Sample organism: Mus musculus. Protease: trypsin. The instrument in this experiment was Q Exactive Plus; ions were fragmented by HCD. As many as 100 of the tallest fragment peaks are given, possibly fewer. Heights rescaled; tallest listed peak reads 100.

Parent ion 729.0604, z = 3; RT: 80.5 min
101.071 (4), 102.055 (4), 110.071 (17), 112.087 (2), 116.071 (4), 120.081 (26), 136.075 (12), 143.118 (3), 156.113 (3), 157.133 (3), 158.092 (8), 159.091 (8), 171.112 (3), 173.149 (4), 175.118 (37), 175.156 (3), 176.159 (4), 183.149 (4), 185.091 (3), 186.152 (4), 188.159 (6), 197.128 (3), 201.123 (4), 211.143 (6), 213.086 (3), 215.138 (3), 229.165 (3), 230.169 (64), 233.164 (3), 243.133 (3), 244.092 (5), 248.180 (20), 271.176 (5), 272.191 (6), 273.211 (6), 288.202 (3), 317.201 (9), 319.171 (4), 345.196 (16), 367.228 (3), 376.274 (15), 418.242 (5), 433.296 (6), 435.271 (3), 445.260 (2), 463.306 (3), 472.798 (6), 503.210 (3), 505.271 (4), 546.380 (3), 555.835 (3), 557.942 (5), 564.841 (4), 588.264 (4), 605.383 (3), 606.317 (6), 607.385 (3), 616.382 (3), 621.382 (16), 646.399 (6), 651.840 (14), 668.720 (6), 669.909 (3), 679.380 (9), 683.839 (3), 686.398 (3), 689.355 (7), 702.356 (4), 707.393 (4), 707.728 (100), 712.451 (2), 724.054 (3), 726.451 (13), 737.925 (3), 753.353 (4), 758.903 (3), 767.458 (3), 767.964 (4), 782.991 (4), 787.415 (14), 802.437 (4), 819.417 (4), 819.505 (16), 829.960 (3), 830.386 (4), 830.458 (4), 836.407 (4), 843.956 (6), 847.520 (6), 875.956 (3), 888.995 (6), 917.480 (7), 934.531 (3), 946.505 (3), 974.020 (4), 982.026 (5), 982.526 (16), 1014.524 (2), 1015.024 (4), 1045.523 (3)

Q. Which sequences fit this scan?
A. {"(tmt)-DM(ox)C(cam)LEK(tmt)DTLGLFLR": "99%"}

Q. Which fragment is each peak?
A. 102.055 imm(E), 112.087 imm(R-NH3), 120.081 imm(F), 158.092 y1-NH3, 175.118 y1, 230.169 whole tag, 271.176 y2-NH3, 288.202 y2, 317.201 a1, 345.196 b1, 418.242 y3-NH3, 435.271 y3, 588.264 b3-CH4SO, 646.399 y9++, 683.839 b7++, 707.728 precursor-CH4SO+++, 767.458 y11++, 767.964 y11++ M+1, 819.417 b10++, 819.505 y7, 830.386 b5-CH4SO, 875.956 b11++, 934.531 y8

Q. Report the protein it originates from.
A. U5 small nuclear ribonucleoprotein 200 kDa helicase (Snrnp200, Q6P4T2), residues 740 to 753.

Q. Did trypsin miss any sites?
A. 1, C-terminal to K6.